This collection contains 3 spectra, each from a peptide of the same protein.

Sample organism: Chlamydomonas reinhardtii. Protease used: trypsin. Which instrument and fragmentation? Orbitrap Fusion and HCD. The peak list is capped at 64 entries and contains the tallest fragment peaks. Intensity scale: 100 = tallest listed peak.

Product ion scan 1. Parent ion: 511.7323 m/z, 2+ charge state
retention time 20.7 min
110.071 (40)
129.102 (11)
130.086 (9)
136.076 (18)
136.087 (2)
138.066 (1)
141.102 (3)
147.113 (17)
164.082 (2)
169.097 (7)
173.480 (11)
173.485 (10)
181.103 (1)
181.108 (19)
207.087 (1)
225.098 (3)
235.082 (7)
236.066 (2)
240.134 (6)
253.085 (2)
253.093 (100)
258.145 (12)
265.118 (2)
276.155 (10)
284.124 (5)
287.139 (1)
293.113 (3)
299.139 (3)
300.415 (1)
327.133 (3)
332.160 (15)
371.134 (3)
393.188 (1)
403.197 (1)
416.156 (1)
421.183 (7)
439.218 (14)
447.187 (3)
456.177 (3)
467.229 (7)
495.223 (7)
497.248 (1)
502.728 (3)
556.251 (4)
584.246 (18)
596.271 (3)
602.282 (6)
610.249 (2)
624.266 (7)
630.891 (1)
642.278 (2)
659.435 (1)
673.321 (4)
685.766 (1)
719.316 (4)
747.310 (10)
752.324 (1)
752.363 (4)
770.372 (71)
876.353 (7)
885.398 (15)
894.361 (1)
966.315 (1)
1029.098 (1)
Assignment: HDPAYYEK - 99%
Annotated peaks:
147.113 y_1
276.155 y_2
439.218 y_3
602.282 y_4
673.321 y_5
770.372 y_6
885.398 y_7
253.093 b_2
421.183 b_4
584.246 b_5
747.310 b_6
876.353 b_7
129.102 y_1-H2O
130.086 y_1-NH3
258.145 y_2-H2O
752.363 y_6-H2O
235.082 b_2-H2O
225.098 a_2
393.188 a_4
556.251 a_5
719.316 a_6
502.728 precursor-H2O++
141.102 int. PA-CO
169.097 int. PA
265.118 int. YE-CO
284.124 int. DPA
293.113 int. YE
299.139 int. YY-CO
327.133 int. YY
332.160 int. PAY
447.187 int. DPAY
456.177 int. YYE
495.223 int. PAYY
624.266 int. PAYYE
110.071 immonium H
136.076 immonium Y

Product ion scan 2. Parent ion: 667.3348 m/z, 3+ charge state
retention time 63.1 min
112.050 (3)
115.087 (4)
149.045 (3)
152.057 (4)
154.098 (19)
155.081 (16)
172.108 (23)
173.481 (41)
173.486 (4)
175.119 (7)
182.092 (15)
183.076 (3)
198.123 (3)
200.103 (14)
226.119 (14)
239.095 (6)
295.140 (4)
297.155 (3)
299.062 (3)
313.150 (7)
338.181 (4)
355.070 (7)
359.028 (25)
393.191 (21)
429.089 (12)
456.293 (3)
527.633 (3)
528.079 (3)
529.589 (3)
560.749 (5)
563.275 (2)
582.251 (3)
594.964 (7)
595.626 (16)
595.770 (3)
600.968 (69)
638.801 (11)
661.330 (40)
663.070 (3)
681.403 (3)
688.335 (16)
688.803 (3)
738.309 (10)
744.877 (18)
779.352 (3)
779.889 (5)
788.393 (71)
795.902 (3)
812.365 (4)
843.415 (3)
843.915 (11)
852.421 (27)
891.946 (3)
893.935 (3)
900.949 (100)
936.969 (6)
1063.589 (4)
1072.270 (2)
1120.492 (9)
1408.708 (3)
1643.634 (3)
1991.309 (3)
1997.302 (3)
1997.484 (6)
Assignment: QAPQSLVRPGIDTEDSMR - 99%
Annotated peaks:
175.119 y_1
393.191 y_3
738.309 y_6
1120.492 y_10
560.749 y_10++
638.801 y_11++
688.335 y_12++
744.877 y_13++
788.393 y_14++
852.421 y_15++
900.949 y_16++
600.968 y_16+++
200.103 b_2
297.155 b_3
843.415 y_15-H2O++
843.915 y_15-NH3++
891.946 y_16-H2O++
182.092 b_2-H2O
183.076 b_2-NH3
172.108 a_2
661.330 precursor-H2O+++
155.081 int. PG
198.123 int. PQ-CO
226.119 int. PQ
295.140 int. PQS-H2O
313.150 int. PQS
456.293 int. SLVR
681.403 int. PQSLVR

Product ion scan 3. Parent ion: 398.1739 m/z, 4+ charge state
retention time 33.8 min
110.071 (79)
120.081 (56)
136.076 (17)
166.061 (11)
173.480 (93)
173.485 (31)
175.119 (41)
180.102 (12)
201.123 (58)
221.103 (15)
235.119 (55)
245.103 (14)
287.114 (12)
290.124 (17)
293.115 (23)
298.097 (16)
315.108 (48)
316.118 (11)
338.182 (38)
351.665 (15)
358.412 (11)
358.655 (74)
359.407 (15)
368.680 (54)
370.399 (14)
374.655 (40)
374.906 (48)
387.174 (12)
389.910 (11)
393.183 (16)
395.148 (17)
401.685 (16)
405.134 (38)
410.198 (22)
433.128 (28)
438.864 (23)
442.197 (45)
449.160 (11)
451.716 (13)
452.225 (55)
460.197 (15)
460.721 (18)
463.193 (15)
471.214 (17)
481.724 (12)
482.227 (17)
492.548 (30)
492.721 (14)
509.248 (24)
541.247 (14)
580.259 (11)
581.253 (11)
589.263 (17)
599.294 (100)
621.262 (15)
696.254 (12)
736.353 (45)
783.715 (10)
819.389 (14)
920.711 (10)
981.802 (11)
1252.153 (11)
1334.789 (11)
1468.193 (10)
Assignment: NPHC(+57.02)PTM(+15.99)HFNYR - 99%
Annotated peaks:
175.119 y_1
338.182 y_2
452.225 y_3
599.294 y_4
736.353 y_5
368.680 y_5++
442.197 y_6++
492.721 y_7++
541.247 y_8++
621.262 y_9++
460.197 y_10+++
492.548 y_11+++
819.389 y_6-CH4SO
410.198 y_6-CH4SO++
460.721 y_7-CH4SO++
509.248 y_8-CH4SO++
589.263 y_9-CH4SO++
395.148 int. PHC(+57.02)
110.071 immonium H
120.081 immonium F
136.076 immonium Y

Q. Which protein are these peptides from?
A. coproporphyrinogen oxidase (Cpx1, Q9S7V1).

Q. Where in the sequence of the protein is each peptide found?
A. QAPQSLVRPGIDTEDSMR (43-60), NPHCPTMHFNYR (163-174), HDPAYYEK (220-227).

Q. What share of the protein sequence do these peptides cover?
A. 38 of 365 residues covered (10%).